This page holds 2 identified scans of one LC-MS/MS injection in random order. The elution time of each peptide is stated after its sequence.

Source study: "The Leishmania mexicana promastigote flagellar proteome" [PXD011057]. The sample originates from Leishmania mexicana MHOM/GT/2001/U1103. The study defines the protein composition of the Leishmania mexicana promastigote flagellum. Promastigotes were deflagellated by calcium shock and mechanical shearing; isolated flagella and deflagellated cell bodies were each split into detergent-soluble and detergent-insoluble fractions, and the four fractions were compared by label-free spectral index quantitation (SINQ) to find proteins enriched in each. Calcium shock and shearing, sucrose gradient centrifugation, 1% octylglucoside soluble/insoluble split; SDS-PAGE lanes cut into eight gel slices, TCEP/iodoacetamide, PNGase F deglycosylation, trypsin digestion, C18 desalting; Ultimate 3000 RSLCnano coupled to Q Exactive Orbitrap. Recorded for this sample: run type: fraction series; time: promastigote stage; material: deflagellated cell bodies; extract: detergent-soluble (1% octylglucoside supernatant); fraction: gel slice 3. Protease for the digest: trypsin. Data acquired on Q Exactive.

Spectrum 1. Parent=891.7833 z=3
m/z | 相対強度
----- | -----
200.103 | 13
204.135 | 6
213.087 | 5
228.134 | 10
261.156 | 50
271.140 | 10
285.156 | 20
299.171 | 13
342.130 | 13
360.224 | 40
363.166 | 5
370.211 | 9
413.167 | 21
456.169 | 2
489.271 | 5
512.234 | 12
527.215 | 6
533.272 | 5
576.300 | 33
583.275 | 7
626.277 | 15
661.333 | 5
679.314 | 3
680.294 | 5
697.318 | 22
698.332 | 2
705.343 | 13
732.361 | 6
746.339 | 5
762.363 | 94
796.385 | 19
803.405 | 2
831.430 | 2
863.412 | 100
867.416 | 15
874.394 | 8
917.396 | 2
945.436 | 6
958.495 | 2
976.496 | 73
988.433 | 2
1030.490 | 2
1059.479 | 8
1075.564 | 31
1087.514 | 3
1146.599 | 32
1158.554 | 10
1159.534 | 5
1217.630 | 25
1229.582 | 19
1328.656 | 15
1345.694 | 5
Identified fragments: 863.41 is y9, 762.36 is y8, 976.50 is y10, 261.16 is y3, 360.22 is y4, 576.30 is y6, 1146.60 is y12, 1075.56 is y11, 1217.63 is y13, 697.32 is b7, 413.17 is internal-PDEA, 285.16 is b3, 1229.58 is b13, 796.39 is b8, 867.42 is b9, 626.28 is b6, 1328.66 is b14, 705.34 is y7, 299.17 is internal-AVQ, 200.10 is internal-QA, 342.13 is internal-PDE, 512.23 is internal-PDEAV, 271.14 is internal-QAA, 228.13 is internal-IN, 1158.55 is b12, 370.21 is internal-AAVQ, 583.28 is internal-PDEAVA, 204.14 is y2, 1345.69 is y14, 680.29 is b7-NH3, 489.27 is y5, 213.09 is internal-PD, 363.17 is internal-AYGA, 1087.51 is b11, 679.31 is b7-H2O, 1030.49 is b10, 958.50 is y10-H2O
Sequences that fit:
1. GINPDEAVAYGAAVQAAVLTGESEVGGK (confidence 99%)
Eluted at 40.7 min

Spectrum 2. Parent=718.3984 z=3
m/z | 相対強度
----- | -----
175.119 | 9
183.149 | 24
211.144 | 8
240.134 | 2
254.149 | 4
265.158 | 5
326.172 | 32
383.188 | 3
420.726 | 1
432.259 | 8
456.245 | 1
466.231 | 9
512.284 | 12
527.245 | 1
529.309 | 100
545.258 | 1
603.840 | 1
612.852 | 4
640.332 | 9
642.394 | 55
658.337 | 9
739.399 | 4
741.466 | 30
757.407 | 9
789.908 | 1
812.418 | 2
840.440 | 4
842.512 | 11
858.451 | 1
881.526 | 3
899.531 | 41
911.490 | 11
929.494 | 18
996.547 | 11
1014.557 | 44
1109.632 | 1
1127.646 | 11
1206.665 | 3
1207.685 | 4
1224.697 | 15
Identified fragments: 529.31 is y5, 642.39 is y6, 1014.56 is y10, 899.53 is y9, 326.17 is internal-PLD, 741.47 is y7, 183.15 is internal-PL-CO, 929.49 is b9, 1224.70 is y12, 512.28 is y5-NH3, 1127.65 is y11, 842.51 is y8, 996.55 is y10-H2O, 911.49 is b9-H2O, 658.34 is b6, 175.12 is y1, 757.41 is b7, 640.33 is b6-H2O, 211.14 is internal-PL, 432.26 is y4, 265.16 is y5++, 612.85 is y12++, 739.40 is b7-H2O, 840.44 is b8-H2O, 254.15 is internal-PGV, 881.53 is y9-H2O, 420.73 is b8-H2O++, 456.25 is b9-H2O++, 603.84 is y12-H2O++, 858.45 is b8, 527.25 is b5-H2O, 545.26 is b5, 1109.63 is y11-H2O
Sequences that fit:
1. EGKTELVTAPLDGTVLPGVTR (confidence 99%)
Eluted at 34.4 min